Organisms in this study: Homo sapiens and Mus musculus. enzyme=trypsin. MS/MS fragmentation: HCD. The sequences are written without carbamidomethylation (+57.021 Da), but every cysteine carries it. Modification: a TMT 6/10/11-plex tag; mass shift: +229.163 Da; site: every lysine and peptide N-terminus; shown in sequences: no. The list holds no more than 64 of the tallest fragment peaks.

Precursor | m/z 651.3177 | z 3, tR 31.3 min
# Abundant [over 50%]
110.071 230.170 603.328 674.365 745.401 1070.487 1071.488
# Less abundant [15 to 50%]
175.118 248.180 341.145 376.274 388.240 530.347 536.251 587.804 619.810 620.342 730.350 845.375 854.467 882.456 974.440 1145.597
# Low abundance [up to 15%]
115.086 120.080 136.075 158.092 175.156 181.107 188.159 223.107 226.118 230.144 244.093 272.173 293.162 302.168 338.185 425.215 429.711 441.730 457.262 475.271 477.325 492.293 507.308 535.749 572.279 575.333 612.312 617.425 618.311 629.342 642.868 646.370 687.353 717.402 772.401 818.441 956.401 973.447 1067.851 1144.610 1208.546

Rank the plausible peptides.
SASQAAHPQDSAFSYR (confidence 0.99)

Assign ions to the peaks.
110.071 H immonium
120.080 F immonium
136.075 Y immonium
158.092 y_1-NH3
175.118 y_1
226.118 int. PQ
230.170 cleaved tag
244.093 int. QD
338.185 y_2
341.145 int. PQD
388.240 b_2
425.215 y_3
441.730 b_7 2+
457.262 b_3-H2O
475.271 b_3
535.749 y_9 2+
572.279 y_4
575.333 a_4
603.328 b_4
646.370 a_5
674.365 b_5
717.402 a_6
730.350 y_6
745.401 b_6
845.375 y_7
854.467 a_7
882.456 b_7
956.401 y_8-NH3
973.447 y_8
1070.487 y_9
1071.488 y_9 13C

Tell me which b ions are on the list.
b2, b3, b4, b5, b6 and b7.

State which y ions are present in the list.
y1, y2, y3, y4, y6, y7, y8 and y9.